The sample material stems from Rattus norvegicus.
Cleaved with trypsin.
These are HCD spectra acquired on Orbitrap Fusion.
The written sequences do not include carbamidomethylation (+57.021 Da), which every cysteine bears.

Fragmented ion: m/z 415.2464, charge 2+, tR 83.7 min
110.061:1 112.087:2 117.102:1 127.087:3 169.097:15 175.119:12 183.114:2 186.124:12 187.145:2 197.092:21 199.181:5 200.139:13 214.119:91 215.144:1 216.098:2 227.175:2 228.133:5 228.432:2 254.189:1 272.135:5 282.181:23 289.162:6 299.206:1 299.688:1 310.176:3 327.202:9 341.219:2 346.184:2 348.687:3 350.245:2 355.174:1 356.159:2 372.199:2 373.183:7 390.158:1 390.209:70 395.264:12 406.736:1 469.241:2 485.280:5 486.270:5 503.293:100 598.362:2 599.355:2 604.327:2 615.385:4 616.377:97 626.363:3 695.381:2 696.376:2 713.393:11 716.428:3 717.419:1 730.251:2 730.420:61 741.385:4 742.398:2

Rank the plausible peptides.
  VNILTNR | 99%

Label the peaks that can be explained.
| m/z | ion |
|---|---|
| 175.119 | y1 |
| 289.162 | y2 |
| 390.209 | y3 |
| 503.293 | y4 |
| 616.377 | y5 |
| 730.420 | y6 |
| 214.119 | b2 |
| 327.202 | b3 |
| 272.135 | y2-NH3 |
| 372.199 | y3-H2O |
| 373.183 | y3-NH3 |
| 485.280 | y4-H2O |
| 486.270 | y4-NH3 |
| 598.362 | y5-H2O |
| 599.355 | y5-NH3 |
| 299.688 | y5-H2O++ |
| 713.393 | y6-NH3 |
| 197.092 | b2-NH3 |
| 310.176 | b3-NH3 |
| 186.124 | a2 |
| 299.206 | a3 |
| 406.736 | precursor-NH3++ |
| 199.181 | IL-CO internal |
| 200.139 | NI-CO internal |
| 216.098 | TN internal |
| 227.175 | IL internal |
| 228.133 | NI internal |
| 341.219 | NIL internal |
| 112.087 | imm R-NH3 |

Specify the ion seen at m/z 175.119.
The annotation at m/z 175.119 is y1, which stands for the last residue (R), charge 1+.

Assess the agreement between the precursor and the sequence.
That is an error of -4.2 ppm, since the calculated m/z is 415.2482.

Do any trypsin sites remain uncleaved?
No missed sites.